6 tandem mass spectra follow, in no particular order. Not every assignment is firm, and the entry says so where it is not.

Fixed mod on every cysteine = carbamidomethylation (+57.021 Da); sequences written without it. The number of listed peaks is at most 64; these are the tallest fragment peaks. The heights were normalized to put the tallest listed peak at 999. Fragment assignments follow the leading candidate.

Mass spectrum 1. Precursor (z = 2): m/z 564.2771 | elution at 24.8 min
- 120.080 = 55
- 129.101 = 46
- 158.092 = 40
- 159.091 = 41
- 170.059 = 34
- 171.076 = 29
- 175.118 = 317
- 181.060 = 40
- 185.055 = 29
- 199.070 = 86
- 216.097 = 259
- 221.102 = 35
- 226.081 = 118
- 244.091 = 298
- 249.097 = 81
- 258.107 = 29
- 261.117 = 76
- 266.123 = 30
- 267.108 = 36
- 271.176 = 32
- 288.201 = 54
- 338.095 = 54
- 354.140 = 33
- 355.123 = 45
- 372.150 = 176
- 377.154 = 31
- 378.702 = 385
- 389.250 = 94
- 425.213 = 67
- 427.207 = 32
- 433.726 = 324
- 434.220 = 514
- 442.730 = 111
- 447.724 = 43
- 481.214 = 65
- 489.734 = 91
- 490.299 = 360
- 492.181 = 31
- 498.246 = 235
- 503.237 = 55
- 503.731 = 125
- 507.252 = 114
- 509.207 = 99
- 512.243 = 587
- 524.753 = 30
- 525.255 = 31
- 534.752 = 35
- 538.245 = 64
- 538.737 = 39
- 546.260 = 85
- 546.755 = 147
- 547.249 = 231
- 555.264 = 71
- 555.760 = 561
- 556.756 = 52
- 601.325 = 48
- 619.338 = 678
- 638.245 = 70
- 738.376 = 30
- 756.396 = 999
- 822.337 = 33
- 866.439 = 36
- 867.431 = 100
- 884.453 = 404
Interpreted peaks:
- 158.092: y1-NH3
- 175.118: y1
- 216.097: a2
- 226.081: b2-H2O
- 244.091: b2
- 249.097: internal HE-H2O
- 258.107: internal EQ
- 266.123: internal QH
- 267.108: internal HE
- 271.176: y2-NH3
- 288.201: y2
- 354.140: b3-H2O
- 355.123: b3-NH3
- 372.150: b3
- 378.702: y6²⁺
- 389.250: y3
- 433.726: y7-H2O²⁺
- 434.220: y7-NH3²⁺
- 442.730: y7²⁺
- 481.214: a4
- 490.299: y4
- 492.181: b4-NH3
- 498.246: y8-H2O²⁺
- 507.252: y8²⁺
- 509.207: b4
- 555.264: prec-H2O²⁺
- 555.760: prec-NH3²⁺
- 601.325: y5-H2O
- 619.338: y5
- 638.245: b5
- 756.396: y6
- 822.337: b7-H2O
- 866.439: y7-H2O
- 867.431: y7-NH3
- 884.453: y7
Sequence: NEQHETTIR [0.99]
Modified residues: none
Theoretical neutral mass: 1126.5367 Da
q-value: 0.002
Protein: Vitellogenin-6 (vit-6, P18948)
Organism: Caenorhabditis elegans
Neutral mass: 1126.540 Da
Peptide ends: one end was not made by the enzyme
Residues whose order the peaks leave open: none

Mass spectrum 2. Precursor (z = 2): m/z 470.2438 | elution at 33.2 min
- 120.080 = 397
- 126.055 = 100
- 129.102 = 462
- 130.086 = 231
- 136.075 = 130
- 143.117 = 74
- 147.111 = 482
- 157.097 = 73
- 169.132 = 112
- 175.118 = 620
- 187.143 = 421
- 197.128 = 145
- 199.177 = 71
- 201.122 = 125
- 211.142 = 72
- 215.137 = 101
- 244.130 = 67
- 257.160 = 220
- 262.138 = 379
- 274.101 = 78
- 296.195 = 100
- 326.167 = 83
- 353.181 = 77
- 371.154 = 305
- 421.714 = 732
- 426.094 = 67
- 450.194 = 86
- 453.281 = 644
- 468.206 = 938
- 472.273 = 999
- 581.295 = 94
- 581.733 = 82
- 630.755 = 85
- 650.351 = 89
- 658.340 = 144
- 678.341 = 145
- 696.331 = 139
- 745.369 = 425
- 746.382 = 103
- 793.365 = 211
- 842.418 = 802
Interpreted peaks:
- 129.102: y1-H2O
- 130.086: y1-NH3
- 147.111: y1
- 211.142: internal PL
- 244.130: y2-H2O
- 262.138: y2
- 274.101: internal SAD
- 326.167: internal DPL
- 353.181: b4
- 371.154: internal PSAD
- 421.714: y8²⁺
- 450.194: b5-H2O
- 468.206: b5
- 472.273: y4
- 650.351: a7
- 658.340: y6
- 678.341: b7
- 745.369: y7
- 793.365: b8
- 842.418: y8
Sequence: PPSADPLDK [0.99]
Modified residues: none
Theoretical neutral mass: 938.4709 Da
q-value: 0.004
Protein: Serine/threonine-protein phosphatase 2A catalytic subunit (let-92, G5EGK8)
Organism: Caenorhabditis elegans
Neutral mass: 938.473 Da
Peptide ends: one end was not made by the enzyme
Residues whose order the peaks leave open: P6-L7

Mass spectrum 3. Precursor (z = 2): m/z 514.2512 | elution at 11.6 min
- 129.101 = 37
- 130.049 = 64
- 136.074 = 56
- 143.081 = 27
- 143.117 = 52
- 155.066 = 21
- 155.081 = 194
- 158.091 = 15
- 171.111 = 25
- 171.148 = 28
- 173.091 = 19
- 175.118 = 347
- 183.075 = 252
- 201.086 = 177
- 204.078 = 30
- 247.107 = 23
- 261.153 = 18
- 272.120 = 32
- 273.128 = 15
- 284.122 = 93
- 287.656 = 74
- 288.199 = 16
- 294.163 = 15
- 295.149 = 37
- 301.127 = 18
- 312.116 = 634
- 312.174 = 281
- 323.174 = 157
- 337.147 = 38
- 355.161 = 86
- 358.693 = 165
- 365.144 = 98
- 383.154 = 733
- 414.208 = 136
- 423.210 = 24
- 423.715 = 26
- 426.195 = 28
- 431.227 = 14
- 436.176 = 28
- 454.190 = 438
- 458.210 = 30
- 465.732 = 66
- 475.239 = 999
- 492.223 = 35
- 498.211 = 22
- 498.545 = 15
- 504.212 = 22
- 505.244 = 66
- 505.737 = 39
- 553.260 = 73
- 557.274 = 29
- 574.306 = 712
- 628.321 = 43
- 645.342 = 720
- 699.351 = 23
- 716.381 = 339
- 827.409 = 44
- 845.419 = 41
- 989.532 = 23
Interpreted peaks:
- 136.074: immonium Y
- 143.081: internal AA
- 143.117: internal AV-CO
- 158.091: y1-NH3
- 171.111: internal AV
- 173.091: a2
- 175.118: y1
- 183.075: b2-H2O
- 201.086: b2
- 284.122: a3
- 287.656: y4²⁺
- 294.163: y2-H2O
- 295.149: y2-NH3
- 301.127: internal YH
- 312.116: b3
- 312.174: y2
- 323.174: y5²⁺
- 355.161: a4
- 358.693: y6²⁺
- 365.144: b4-H2O
- 383.154: b4
- 414.208: y7²⁺
- 426.195: a5
- 436.176: b5-H2O
- 454.190: b5
- 458.210: y3-NH3
- 475.239: y3
- 505.244: prec-H2O²⁺
- 505.737: prec-NH3²⁺
- 553.260: b6
- 557.274: y4-NH3
- 574.306: y4
- 628.321: y5-NH3
- 645.342: y5
- 699.351: y6-NH3
- 716.381: y6
- 827.409: y7
Sequence: EAE[Dehydrated]AAVYHR [0.85] / something unlisted [0.15]
Modified residues: dehydration on E3
Theoretical neutral mass: 1026.4883 Da
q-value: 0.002
Protein: Pyruvate kinase (pyk-1, B7WNA0)
Organism: Caenorhabditis elegans
Neutral mass: 1026.488 Da
Residues whose order the peaks leave open: E1-A2

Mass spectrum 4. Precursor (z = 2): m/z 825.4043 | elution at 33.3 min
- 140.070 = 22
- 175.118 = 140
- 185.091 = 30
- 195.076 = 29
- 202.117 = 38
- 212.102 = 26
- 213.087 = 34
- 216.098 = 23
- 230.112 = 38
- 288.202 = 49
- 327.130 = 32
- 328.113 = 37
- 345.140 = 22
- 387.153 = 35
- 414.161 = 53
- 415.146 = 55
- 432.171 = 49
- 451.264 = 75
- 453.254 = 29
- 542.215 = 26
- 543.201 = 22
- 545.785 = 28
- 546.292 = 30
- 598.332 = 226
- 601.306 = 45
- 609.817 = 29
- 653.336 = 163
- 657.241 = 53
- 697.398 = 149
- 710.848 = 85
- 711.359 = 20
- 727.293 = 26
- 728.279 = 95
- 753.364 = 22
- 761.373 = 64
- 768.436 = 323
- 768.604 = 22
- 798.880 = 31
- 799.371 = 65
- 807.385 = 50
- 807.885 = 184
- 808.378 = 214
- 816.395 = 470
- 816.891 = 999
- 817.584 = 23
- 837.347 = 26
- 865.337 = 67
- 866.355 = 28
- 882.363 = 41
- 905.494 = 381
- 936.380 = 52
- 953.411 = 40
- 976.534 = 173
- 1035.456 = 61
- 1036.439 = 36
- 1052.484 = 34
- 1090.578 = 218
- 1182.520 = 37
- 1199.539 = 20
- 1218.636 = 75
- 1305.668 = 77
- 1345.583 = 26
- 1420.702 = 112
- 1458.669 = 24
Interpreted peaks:
- 175.118: y1
- 202.117: a2
- 212.102: b2-H2O
- 213.087: b2-NH3
- 216.098: internal SQ
- 230.112: b2
- 288.202: y2
- 327.130: b3-H2O
- 328.113: b3-NH3
- 345.140: b3
- 414.161: b4-H2O
- 415.146: b4-NH3
- 432.171: b4
- 451.264: y3
- 453.254: y7²⁺
- 542.215: b5-H2O
- 543.201: b5-NH3
- 545.785: y9²⁺
- 546.292: y9²⁺ M+1
- 598.332: y4
- 601.306: y10-NH3²⁺
- 609.817: y10²⁺
- 653.336: y11²⁺
- 657.241: b6-NH3
- 697.398: y5
- 710.848: y12²⁺
- 727.293: b7-H2O
- 728.279: b7-NH3
- 761.373: y13²⁺
- 768.436: y6
- 816.395: prec-H2O²⁺
- 816.891: prec-NH3²⁺
- 865.337: b8-NH3
- 882.363: b8
- 905.494: y7
- 936.380: b9-NH3
- 953.411: b9
- 976.534: y8
- 1035.456: b10-NH3
- 1052.484: b10
- 1090.578: y9
- 1182.520: b11-NH3
- 1199.539: b11
- 1218.636: y10
- 1305.668: y11
- 1345.583: b12-NH3
- 1420.702: y12
- 1458.669: b13-NH3
Sequence: QTDSQNAHAVFYLR [0.99]
Modified residues: none
Theoretical neutral mass: 1648.7958 Da
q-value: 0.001
Neutral mass: 1648.794 Da
Peptide ends: one end was not made by the enzyme
Residues whose order the peaks leave open: none

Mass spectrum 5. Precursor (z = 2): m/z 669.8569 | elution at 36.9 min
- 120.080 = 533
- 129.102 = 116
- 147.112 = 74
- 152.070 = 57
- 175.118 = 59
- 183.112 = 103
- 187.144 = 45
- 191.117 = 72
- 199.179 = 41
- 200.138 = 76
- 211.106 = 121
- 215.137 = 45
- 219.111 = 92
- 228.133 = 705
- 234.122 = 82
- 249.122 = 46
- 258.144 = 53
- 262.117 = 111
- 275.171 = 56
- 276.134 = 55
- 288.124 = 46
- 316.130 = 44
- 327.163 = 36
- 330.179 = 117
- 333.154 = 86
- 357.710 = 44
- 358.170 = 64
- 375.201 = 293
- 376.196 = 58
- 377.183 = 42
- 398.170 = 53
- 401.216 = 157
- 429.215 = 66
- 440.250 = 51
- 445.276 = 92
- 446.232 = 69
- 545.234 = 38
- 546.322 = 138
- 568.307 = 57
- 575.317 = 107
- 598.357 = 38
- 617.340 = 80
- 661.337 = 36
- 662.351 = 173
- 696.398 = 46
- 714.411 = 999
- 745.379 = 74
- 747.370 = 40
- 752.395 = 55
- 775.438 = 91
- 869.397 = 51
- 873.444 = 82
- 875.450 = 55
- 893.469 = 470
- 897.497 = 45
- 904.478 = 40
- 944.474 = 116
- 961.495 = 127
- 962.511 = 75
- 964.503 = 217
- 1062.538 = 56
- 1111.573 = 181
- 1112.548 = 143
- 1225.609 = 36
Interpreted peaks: no ion series assigned
Sequence: no peptide assigned
Neutral mass: 1337.699 Da

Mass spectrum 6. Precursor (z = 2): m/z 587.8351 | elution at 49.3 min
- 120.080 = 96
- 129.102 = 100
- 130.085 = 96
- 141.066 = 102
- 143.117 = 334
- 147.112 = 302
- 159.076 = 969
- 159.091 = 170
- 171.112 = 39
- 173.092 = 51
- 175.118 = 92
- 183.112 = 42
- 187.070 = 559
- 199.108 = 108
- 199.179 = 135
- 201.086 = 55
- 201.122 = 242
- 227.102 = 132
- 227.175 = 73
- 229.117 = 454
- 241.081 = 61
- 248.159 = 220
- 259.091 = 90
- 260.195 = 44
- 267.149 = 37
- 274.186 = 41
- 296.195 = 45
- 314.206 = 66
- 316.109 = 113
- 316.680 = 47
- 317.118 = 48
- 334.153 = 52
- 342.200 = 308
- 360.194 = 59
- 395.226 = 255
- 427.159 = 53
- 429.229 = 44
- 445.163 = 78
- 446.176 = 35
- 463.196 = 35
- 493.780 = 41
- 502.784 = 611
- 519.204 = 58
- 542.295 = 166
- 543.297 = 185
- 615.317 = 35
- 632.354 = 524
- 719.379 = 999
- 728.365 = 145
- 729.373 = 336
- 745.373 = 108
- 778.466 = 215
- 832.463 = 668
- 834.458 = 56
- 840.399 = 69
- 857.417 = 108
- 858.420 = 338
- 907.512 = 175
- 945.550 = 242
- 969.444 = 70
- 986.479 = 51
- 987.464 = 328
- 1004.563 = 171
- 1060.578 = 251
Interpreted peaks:
- 120.080: immonium F
- 175.118: y1
- 201.122: a2
- 229.117: b2
- 274.186: y2
- 314.206: a3
- 316.680: y5²⁺
- 342.200: b3
- 360.194: y6²⁺
- 429.229: internal DILS
- 615.317: y5-NH3
- 632.354: y5
- 719.379: y6
- 832.463: y7
- 945.550: y8
- 1060.578: y9
Sequence: IDILSPNFVR with an M+1 precursor [0.99]
Modified residues: none
Theoretical neutral mass: 1172.6554 Da
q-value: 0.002
Protein: Serine/threonine-protein phosphatase 4 regulatory subunit 1 (ppfr-1, G5ECH5)
Organism: Caenorhabditis elegans
Neutral mass: 1173.656 Da (M+1 peak)
Residues whose order the peaks leave open: P6-F8

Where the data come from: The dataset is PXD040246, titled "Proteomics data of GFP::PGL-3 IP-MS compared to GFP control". The sample originates from Caenorhabditis elegans. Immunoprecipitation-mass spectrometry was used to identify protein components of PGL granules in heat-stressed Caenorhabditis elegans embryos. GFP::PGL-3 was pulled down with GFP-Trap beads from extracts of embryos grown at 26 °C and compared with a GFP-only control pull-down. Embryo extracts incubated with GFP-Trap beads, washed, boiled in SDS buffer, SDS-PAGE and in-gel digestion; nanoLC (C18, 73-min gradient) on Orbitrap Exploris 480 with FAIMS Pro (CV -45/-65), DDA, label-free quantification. The protease used was trypsin. MS instrument: Orbitrap Exploris 480 | fragmentation: HCD.